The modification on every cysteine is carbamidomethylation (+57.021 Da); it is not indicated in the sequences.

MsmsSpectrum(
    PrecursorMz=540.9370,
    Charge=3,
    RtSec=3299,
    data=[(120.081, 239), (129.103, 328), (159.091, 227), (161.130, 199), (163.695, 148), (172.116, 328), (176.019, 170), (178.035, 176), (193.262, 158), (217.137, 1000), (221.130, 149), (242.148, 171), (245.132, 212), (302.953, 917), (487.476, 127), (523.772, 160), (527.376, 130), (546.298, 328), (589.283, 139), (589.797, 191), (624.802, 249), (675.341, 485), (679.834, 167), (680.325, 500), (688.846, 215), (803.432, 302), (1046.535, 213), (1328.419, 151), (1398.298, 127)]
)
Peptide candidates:
- MLQAMGWKEGSGLGR 0.99
PTMs: none | Formula: C69H113N21O20S2 | Calculated mass: 1619.7912 Da | Precursor error: -1.3 ppm | Explained intensity: 55% | Cleavages seen: 7 of 14 | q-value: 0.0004 | Protein's organism: Homo sapiens | Residues the ladder does not order: M1-L2, G6-W7, G10-R15
Assignments: W immonium at 159.091, a2 at 217.137, internal LQ at 242.148, b2 at 245.132, y10 2+ at 523.772, y6 at 546.298, y11 2+ at 589.283, y12 2+ at 624.802, y7 at 675.341, y13-H2O 2+ at 679.834, y13-NH3 2+ at 680.325, y13 2+ at 688.846, y8 at 803.432, y10 at 1046.535

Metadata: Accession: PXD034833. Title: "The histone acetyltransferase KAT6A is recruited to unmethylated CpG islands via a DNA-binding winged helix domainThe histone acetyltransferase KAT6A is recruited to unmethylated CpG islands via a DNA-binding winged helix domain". Organism(s): Homo sapiens. Sample details: strain: HEK293; material: cells; extract: FLAG immunoprecipitation. Digested with trypsin. Instrument: Q Exactive HF (fragmentation by HCD).